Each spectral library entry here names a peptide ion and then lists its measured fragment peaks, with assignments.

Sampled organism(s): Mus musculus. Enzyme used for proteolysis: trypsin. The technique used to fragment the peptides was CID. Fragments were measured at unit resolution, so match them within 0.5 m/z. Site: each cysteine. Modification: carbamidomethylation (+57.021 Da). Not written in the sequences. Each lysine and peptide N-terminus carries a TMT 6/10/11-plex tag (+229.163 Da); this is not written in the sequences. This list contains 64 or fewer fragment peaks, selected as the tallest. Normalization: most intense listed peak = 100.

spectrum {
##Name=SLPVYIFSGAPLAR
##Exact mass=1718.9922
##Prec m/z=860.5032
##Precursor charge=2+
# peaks
- 317.3 ... 10.4 [b1]
- 376.2 ... 3.2
- 402.3 ... 6.4 [a2]
- 412.3 ... 2.6 [b2-H2O]
- 430.2 ... 16.4 [b2]
- 431.2 ... 7.1
- 456.1 ... 2.6 [y4]
- 473.1 ... 3.1
- 541.7 ... 3.2
- 585.3 ... 2.6
- 598.4 ... 3.3
- 620.3 ... 3.3
- 626.3 ... 5.0 [b4]
- 627.2 ... 3.2
- 671.1 ... 4.5 [y7]
- 672.2 ... 2.7
- 765.9 ... 3.1
- 789.2 ... 7.7 [b5]
- 790.3 ... 5.8
- 795.7 ... 3.2
- 808.2 ... 4.1
- 809.1 ... 6.9
- 811.3 ... 3.6
- 818.1 ... 5.4 [y8]
- 819.2 ... 14.6
- 825.2 ... 100.0
- 826.6 ... 3.3
- 830.0 ... 5.0
- 834.3 ... 38.0
- 835.2 ... 5.0
- 835.9 ... 3.2
- 839.6 ... 33.9
- 842.6 ... 3.4
- 843.5 ... 3.0
- 844.4 ... 2.9
- 846.1 ... 5.2
- 851.8 ... 19.2
- 854.9 ... 3.4
- 902.2 ... 4.5 [b6]
- 903.3 ... 5.6
- 931.3 ... 4.9 [y9]
- 932.2 ... 4.6
- 935.0 ... 3.0
- 949.1 ... 2.9
- 1005.2 ... 2.7
- 1046.3 ... 3.2
- 1094.3 ... 3.9
- 1095.5 ... 11.6
- 1102.9 ... 3.3
- 1137.6 ... 3.4
- 1194.4 ... 4.2
- 1264.3 ... 3.5 [b10]
- 1265.6 ... 8.5
- 1290.4 ... 14.5 [y12]
- 1291.5 ... 60.6
- 1292.6 ... 12.3
- 1404.5 ... 6.4
- 1491.5 ... 4.2
- 1546.6 ... 3.6
- 1562.6 ... 4.9
- 1563.6 ... 6.2
- 1564.6 ... 4.9
- 1565.6 ... 3.6
- 1566.5 ... 3.4
}
How sure: 0.99